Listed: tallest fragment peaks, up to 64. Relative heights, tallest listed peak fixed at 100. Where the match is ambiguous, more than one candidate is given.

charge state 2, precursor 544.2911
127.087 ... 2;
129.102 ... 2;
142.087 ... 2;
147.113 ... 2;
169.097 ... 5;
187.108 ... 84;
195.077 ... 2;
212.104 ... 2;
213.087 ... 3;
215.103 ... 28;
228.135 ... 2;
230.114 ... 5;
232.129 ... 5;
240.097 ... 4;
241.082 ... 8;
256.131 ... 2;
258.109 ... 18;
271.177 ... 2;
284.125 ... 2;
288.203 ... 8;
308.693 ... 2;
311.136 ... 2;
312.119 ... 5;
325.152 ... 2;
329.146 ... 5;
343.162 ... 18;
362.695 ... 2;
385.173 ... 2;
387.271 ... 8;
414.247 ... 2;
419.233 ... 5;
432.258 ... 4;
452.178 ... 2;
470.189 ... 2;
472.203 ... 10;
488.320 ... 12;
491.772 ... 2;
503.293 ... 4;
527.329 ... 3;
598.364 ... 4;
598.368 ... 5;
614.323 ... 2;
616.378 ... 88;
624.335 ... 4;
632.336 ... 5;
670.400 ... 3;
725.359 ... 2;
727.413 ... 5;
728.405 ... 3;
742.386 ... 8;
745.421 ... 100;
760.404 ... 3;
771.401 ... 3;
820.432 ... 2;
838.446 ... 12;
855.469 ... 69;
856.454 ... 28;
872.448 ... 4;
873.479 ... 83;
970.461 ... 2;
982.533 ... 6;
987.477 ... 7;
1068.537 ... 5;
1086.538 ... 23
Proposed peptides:
  DVQEAGTVRL: 0.99
Mods: none
Formula: C45H78N14O17
Error: +0.7 ppm
Intensity explained: 79%
Backbone bonds with an ion: 6 of 9
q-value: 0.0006
Measured neutral mass: 1086.568 Da
Stretches of unproven order: D1-V2, A5-G6, R9-L10
Peak assignments:
| m/z | ion |
|---|---|
| 187.108 | a2 |
| 212.104 | int. AGT-H2O |
| 215.103 | b2 |
| 228.135 | int. VQ |
| 230.114 | int. AGT |
| 240.097 | int. QE-H2O |
| 258.109 | int. QE |
| 271.177 | y2-NH3 |
| 288.203 | y2 |
| 308.693 | y6^2 |
| 311.136 | int. QEA-H2O |
| 325.152 | b3-H2O |
| 329.146 | int. QEA |
| 343.162 | b3 |
| 387.271 | y3 |
| 414.247 | int. GTVR |
| 472.203 | b4 |
| 488.320 | y4 |
| 527.329 | y5-H2O |
| 598.368 | y6-H2O |
| 616.378 | y6 |
| 727.413 | y7-H2O |
| 745.421 | y7 |
| 855.469 | y8-H2O |
| 856.454 | y8-NH3 |
| 873.479 | y8 |

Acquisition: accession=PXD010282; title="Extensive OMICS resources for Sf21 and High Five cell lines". The study's record names Spodoptera frugiperda and Trichoplusia ni. Digestion protease: trypsin. Charge deconvolution was applied to those fragments whose charge was readable.